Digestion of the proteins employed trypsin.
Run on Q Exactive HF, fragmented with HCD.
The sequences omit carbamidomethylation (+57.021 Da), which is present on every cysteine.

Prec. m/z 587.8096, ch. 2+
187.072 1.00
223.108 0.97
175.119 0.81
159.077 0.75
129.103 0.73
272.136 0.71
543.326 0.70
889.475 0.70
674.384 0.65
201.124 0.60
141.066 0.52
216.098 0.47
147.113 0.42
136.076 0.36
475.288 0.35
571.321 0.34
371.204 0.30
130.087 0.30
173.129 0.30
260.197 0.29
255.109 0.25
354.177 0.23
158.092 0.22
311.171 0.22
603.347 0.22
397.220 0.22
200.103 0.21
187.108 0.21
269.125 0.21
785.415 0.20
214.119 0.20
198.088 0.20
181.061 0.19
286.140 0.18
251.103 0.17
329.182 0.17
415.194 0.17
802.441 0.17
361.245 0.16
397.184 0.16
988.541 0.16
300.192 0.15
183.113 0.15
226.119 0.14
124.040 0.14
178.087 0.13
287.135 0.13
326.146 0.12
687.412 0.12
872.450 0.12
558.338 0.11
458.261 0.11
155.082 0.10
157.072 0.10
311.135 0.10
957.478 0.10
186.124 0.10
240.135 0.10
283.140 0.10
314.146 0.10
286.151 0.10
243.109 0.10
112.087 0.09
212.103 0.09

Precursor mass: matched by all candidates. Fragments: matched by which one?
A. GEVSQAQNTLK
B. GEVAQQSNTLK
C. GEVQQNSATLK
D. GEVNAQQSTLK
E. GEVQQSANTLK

A fits best. b and y ions with a match: 11 for A, 8 for B, 7 for C, 7 for D and 8 for E.

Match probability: 99%
Peak annotations:
m/z 147.113: y1
m/z 260.197: y2
m/z 361.245: y3
m/z 475.288: y4
m/z 603.347: y5
m/z 674.384: y6
m/z 802.441: y7
m/z 889.475: y8
m/z 988.541: y9
m/z 187.072: b2
m/z 286.140: b3
m/z 129.103: y1-H2O
m/z 130.087: y1-NH3
m/z 458.261: y4-NH3
m/z 329.182: y6-NH3++
m/z 785.415: y7-NH3
m/z 872.450: y8-NH3
m/z 159.077: a2
m/z 269.125: internal SQA-H2O
m/z 287.135: internal SQA
m/z 314.146: internal AQN
m/z 415.194: internal SQAQ